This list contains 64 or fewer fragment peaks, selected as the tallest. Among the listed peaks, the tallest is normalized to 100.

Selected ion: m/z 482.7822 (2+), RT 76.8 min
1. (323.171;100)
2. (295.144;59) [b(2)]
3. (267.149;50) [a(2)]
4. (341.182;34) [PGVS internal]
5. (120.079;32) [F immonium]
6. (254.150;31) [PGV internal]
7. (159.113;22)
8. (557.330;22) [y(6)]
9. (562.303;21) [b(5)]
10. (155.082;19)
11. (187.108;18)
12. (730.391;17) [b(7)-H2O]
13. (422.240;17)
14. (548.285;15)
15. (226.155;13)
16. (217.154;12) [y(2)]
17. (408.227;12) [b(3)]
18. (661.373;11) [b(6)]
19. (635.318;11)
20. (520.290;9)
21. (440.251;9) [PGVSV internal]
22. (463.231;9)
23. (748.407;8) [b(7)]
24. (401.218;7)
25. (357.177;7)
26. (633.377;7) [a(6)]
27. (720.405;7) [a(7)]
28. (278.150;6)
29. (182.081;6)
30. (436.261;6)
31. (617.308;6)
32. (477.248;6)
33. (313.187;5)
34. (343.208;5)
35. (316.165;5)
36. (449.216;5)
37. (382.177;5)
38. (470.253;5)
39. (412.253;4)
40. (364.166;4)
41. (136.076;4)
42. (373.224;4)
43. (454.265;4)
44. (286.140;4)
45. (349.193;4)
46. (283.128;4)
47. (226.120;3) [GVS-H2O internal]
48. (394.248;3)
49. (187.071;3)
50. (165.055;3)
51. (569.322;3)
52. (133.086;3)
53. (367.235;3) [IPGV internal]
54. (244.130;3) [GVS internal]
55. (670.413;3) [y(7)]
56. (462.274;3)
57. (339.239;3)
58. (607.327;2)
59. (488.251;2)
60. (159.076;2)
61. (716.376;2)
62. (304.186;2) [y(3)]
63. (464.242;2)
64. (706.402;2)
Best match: FFIPGVSVV (0.99)
Mods: none
Molecular formula: C49H73N9O11
Monoisotopic mass: 963.5430 Da
Precursor mass error: +7.1 ppm
Source protein: Oxidoreductase NAD-binding domain-containing protein 1 (OXNAD1, Q96HP4)

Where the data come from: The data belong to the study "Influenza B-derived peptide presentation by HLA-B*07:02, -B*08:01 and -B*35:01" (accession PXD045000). Sample source (organism): Homo sapiens. Experimental condition: strain: C1R.B*35:01; material: B-lymphoblastoid cells; genotype: transfected with HLA-B*35:01; treatment: uninfected; extract: HLA class I peptides immunopurified with W6/32 antibody; fraction: pool 2. No protease was used to prepare these peptides. Source instrument: Q Exactive.